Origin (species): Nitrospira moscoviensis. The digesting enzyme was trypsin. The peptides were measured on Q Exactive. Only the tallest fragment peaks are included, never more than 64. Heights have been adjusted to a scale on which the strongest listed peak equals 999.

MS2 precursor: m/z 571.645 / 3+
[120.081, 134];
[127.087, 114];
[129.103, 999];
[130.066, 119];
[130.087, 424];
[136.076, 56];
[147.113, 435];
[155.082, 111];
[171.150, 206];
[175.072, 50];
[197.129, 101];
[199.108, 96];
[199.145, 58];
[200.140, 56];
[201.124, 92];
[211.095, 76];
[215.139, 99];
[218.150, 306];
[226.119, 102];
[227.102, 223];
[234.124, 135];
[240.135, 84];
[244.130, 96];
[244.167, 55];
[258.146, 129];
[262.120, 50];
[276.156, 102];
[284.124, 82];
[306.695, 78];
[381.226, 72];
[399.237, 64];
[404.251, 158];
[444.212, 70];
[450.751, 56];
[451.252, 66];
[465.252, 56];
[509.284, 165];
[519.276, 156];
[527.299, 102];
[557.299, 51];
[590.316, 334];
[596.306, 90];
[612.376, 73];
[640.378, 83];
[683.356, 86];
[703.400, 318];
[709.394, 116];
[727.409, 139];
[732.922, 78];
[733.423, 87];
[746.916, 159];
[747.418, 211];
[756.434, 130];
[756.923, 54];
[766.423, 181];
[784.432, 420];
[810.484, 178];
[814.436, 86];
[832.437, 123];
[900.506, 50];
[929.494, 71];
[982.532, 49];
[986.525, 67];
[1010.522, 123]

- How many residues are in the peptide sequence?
  Number of residues: 15.

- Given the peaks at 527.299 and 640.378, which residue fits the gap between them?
  That is a gap of 113.079, so it matches leucine or isoleucine (L/I) (residue mass 113.084).

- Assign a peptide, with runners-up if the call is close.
  ELRQLSGPELADKEK, 0.99

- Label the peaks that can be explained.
  GP-CO internal = 127.09 | y1-H2O = 129.10 | y1-NH3 = 130.09 | y1 = 147.11 | GP internal = 155.08 | PE-CO internal = 199.11 | LS internal = 201.12 | a2 = 215.14 | PE internal = 227.10 | DK internal = 244.13 | y2-H2O = 258.15 | y2 = 276.16 | GPE internal = 284.12 | b3-H2O = 381.23 | b3 = 399.24 | y3 = 404.25 | ADKE internal = 444.21 | y8^2 = 465.25 | b4-H2O = 509.28 | y4 = 519.28 | b4 = 527.30 | y5 = 590.32 | b5 = 640.38 | y6 = 703.40 | b6-H2O = 709.39 | b6 = 727.41 | a7 = 756.43 | b7-H2O = 766.42 | b7 = 784.43 | y7-H2O = 814.44 | y7 = 832.44 | y8 = 929.49 | a9 = 982.53 | y9 = 986.53 | b9 = 1010.52